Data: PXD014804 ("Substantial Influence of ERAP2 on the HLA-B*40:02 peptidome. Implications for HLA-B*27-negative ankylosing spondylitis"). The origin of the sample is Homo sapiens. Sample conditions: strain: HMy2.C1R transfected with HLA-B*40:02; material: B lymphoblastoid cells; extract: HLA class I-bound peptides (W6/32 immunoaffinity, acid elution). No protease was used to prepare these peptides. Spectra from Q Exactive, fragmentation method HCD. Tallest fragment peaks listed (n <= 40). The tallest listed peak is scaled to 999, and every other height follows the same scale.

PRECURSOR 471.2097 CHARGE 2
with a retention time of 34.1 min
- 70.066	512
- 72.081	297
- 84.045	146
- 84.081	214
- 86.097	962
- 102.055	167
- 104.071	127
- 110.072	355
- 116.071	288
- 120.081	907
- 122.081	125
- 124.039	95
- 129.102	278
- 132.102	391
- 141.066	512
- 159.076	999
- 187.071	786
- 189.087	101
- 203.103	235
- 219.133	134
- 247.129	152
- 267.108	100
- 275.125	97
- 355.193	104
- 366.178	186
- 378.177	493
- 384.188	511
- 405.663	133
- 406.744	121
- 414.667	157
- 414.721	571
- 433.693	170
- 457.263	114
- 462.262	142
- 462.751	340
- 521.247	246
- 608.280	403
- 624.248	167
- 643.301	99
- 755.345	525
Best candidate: GEFSHHDL
Estimated confidence: firm, 99%
Chemical formula: C41H56N12O14
Precursor mass error: +1.0 ppm
Matched intensity: 61%
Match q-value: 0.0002
Source protein: Nuclear pore complex protein Nup107 (NUP107, P57740)
Observed mass: 940.405 Da
Residues the ladder does not order: G1-E2
Assigned peaks: 132.102 -> y1, 247.129 -> y2, 384.188 -> y3, 521.247 -> y4, 608.280 -> y5, 755.345 -> y6, 378.177 -> y6^2, 187.071 -> b2, 405.663 -> b7^2, 366.178 -> y3-H2O, 433.693 -> y7-H2O^2, 159.076 -> a2, 275.125 -> HH internal, 84.045 -> Imm-E-H2O, 86.097 -> Imm-L/I, 102.055 -> Imm-E, 110.072 -> Imm-H, 120.081 -> Imm-F